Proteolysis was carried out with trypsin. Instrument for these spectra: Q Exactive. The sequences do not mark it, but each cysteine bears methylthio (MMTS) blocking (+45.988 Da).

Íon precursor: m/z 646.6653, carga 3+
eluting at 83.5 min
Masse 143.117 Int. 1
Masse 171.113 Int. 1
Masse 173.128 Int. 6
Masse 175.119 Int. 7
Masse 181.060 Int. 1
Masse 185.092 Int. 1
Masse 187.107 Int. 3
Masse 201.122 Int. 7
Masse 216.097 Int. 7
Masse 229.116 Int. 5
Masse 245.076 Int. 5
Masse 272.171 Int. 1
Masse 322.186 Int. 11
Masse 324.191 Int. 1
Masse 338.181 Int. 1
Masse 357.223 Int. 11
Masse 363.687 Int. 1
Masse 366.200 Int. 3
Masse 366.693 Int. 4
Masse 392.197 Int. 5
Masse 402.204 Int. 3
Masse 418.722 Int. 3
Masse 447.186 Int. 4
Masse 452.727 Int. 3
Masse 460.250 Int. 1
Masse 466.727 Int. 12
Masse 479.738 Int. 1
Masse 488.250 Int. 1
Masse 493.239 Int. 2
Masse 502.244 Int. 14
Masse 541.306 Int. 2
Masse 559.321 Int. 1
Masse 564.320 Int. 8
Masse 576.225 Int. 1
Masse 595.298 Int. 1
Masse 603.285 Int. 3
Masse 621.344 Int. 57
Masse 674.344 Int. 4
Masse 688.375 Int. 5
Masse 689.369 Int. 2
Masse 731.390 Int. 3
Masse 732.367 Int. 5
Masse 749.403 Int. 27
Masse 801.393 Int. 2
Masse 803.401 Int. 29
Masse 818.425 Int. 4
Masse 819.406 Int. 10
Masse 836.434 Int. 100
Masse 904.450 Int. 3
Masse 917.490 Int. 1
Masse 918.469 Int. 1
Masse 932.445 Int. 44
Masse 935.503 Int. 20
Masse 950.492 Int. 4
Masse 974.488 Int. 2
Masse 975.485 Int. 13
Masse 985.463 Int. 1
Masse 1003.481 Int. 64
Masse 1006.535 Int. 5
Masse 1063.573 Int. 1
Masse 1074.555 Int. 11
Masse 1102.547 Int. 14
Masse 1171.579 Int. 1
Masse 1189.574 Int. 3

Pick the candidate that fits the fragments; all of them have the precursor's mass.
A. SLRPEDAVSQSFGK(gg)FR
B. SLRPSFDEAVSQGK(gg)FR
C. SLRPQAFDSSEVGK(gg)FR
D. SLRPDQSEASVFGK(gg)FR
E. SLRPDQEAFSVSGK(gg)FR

Candidate B, SLRPSFDEAVSQGK(gg)FR. Totals of matched b and y ions: 6 for A, 22 for B, 6 for C, 6 for D and 6 for E.

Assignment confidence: probable, 90%
Annotated peaks:
y1	175.119
y2	322.186
y3	564.320
y4	621.344
y5	749.403
y6	836.434
y6 2+	418.722
y7	935.503
y8	1006.535
b2	201.122
b3	357.223
b5	541.306
b6	688.375
b7	803.401
b7 2+	402.204
b8	932.445
b8 2+	466.727
b9	1003.481
b9 2+	502.244
b10	1102.547
b11	1189.574
b11 2+	595.298
y5-NH3 2+	366.693
y6-H2O	818.425
y6-NH3	819.406
y7-H2O	917.490
y7-NH3	918.469
b9-H2O	985.463
b9-H2O 2+	493.239
b11-H2O	1171.579
a2	173.128
a8	904.450
a9	975.485
a10	1074.555
int. AV-CO	143.117
int. AV	171.113
int. PS	185.092
int. VS	187.107
int. SQ	216.097
int. DE	245.076
int. PSFD	447.186
int. PSFDE	576.225